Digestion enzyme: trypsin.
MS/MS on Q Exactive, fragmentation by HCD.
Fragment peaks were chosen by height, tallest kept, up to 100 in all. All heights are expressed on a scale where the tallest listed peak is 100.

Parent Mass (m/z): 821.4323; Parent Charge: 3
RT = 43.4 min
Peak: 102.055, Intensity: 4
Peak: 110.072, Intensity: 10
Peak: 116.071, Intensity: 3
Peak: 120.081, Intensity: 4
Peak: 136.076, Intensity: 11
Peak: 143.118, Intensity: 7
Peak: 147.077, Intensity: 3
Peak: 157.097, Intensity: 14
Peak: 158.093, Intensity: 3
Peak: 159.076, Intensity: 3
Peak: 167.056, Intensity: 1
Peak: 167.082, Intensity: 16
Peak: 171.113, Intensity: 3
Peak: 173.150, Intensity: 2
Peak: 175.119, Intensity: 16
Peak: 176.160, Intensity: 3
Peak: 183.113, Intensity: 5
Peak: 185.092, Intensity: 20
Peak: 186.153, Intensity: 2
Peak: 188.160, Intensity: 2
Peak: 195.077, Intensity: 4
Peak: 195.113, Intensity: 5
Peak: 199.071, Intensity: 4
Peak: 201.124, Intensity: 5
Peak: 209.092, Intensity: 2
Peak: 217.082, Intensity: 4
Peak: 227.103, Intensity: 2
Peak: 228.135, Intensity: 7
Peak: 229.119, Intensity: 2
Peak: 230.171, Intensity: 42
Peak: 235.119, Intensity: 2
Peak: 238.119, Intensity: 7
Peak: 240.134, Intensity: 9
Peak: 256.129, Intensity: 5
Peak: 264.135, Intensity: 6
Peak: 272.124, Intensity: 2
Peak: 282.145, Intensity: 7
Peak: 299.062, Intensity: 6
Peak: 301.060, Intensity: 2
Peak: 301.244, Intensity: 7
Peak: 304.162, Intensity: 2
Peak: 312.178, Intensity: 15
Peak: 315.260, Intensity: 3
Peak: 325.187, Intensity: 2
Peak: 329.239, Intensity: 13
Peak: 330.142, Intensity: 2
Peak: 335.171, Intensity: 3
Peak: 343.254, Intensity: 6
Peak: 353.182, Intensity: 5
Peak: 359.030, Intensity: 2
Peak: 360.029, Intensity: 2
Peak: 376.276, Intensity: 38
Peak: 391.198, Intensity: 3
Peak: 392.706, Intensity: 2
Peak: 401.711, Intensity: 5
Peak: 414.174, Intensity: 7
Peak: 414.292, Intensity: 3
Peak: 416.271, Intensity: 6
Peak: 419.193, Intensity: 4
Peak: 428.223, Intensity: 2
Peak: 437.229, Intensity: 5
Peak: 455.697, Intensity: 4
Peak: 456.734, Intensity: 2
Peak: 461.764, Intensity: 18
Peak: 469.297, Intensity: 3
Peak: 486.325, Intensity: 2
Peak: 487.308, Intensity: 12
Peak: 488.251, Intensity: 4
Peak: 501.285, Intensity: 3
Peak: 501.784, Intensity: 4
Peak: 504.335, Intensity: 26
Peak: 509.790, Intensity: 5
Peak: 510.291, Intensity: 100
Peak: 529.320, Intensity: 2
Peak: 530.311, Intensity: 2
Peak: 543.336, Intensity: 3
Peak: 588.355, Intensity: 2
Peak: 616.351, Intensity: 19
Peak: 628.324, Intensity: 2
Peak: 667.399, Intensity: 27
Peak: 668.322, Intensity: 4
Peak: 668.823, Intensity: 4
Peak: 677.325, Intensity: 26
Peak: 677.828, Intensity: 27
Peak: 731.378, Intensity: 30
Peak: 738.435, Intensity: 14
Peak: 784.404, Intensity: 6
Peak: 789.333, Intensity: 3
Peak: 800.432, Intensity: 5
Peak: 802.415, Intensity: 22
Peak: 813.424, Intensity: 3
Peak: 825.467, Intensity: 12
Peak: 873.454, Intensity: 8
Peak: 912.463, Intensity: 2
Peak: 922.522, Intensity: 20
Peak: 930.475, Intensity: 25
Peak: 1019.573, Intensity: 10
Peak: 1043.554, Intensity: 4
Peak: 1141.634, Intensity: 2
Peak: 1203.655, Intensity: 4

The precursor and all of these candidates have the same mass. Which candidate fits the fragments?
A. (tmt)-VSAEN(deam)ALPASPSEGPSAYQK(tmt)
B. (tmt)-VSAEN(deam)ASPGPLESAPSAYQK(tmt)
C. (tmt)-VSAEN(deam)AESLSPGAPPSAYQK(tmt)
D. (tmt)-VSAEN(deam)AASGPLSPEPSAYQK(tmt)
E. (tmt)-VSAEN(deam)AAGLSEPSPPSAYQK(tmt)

E, which is (tmt)-VSAEN(deam)AAGLSEPSPPSAYQK(tmt). b and y ions with a match: 13 for A, 13 for B, 15 for C, 14 for D and 19 for E.

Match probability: 99%
Interpreted peaks: imm. E = 102.055, imm. Y = 136.076, internal GL-CO = 143.118, internal PS-CO = 157.097, internal SA = 159.076, internal PS-H2O = 167.082, internal GL = 171.113, internal LS-H2O = 183.113, internal PS = 185.092, internal PP = 195.113, internal SE-H2O = 199.071, internal LS = 201.124, internal EP-H2O = 209.092, internal SE = 217.082, internal EP = 227.103, cleaved tag = 230.171, internal PSA-H2O = 238.119, internal PSA = 256.129, internal PSP-H2O = 264.135, internal PSP = 282.145, a1 = 301.244, b1 = 329.239, internal PPSA = 353.182, y1 = 376.276, b2 = 416.271, internal PSAY = 419.193, y6++ = 461.764, b3-H2O = 469.297, y2-H2O = 486.325, b3 = 487.308, y7-H2O++ = 501.285, y7-H2O++ M+1 = 501.784, y2 = 504.335, y7++ = 510.291, a4 = 588.355, b4 = 616.351, y3 = 667.399, b5 = 731.378, y4 = 738.435, b6-H2O = 784.404, b6 = 802.415, y5 = 825.467, b7 = 873.454, b8-H2O = 912.463, y6 = 922.522, b8 = 930.475, y7 = 1019.573, b9 = 1043.554, y9 = 1203.655